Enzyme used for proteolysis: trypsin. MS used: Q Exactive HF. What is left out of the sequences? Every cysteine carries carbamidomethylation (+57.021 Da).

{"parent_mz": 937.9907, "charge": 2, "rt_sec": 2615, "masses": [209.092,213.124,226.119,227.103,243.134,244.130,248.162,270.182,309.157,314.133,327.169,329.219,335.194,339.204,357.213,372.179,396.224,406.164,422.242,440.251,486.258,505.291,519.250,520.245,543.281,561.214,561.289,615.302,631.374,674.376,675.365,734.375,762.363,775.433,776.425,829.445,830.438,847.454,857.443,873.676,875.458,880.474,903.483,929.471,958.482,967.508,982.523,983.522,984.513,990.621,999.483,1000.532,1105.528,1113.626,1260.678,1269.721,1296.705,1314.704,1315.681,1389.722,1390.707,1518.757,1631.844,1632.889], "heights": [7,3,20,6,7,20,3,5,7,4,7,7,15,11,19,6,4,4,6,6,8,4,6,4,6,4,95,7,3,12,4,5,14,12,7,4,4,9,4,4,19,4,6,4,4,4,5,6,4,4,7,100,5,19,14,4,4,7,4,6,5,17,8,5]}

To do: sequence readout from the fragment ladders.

The precursor's neutral mass is 1873.967 Da, given m/z 937.9907 and charge 2+.

y series, C-terminal end first, starting from the mass of water plus a proton (19.018):
y2 248.162: +229.144 = possibly K + T (order not shown)
y3 335.194: +87.032 = S
y5 561.289: +226.095 = possibly E + P (order not shown)
y6 674.376: +113.087 = L/I
y7 775.433: +101.057 = T
y8 903.483: +128.050 = Q
y9 1000.532: +97.049 = P
y10 1113.626: +113.094 = L/I
y11 1260.678: +147.052 = F
y12 1389.722: +129.044 = E
y13 1518.757: +129.035 = E
y14 1631.844: +113.087 = L/I
Whole peptide (MH+) minus the last y ion: 243.13 = possibly D + K, or R + S (order not shown)

Stepping through the b ions from the N-terminus, beginning from a proton (1.007):
b2 244.130: +243.123 = possibly D + K, or R + S (order not shown)
b3 357.213: +113.083 = L/I
b4 486.258: +129.045 = E
b5 615.302: +129.044 = E
b6 762.363: +147.061 = F
b7 875.458: +113.095 = L/I
b? 1314.704: +439.246 = a stretch of undetermined residues

Combined: <gap 243.123>LEEFLPQTL<gap 226.095>S<gap 229.144>. These steps give only the mass of each gap. Each L may be isoleucine.

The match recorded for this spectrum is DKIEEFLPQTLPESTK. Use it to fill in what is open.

DK accounts for the 243.123 gap (calc. 243.122).
PE accounts for the 226.095 gap (calc. 226.095).
TK accounts for the 229.144 gap (calc. 229.143).
Whole peptide: calculated 1873.967 Da, measured 1873.967.

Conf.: 0.99
Interpreted peaks:
1000.532,y9
561.289,y5
226.119,b2-H2O
244.130,b2
1113.626,y10
875.458,b7
357.213,b3
1518.757,y13
335.194,y3
1260.678,y11
762.363,b6
775.433,y7
674.376,y6
339.204,b3-H2O
847.454,a7
486.258,b4
1631.844,y14
615.302,b5
1314.704,b11
329.219,a3
309.157,int PQT-H2O
327.169,int PQT
243.134,int IE
519.250,int IEEF
903.483,y8
1389.722,y12
227.103,b2-NH3
983.522,y9-NH3
543.281,y5-H2O
440.251,int LPQT
372.179,int IEE
734.375,a6
982.523,y9-H2O
314.133,int PES
1296.705,b11-H2O
406.164,int EEF
857.443,b7-H2O
929.471,parent-NH3 2+
880.474,y15 2+
248.162,y2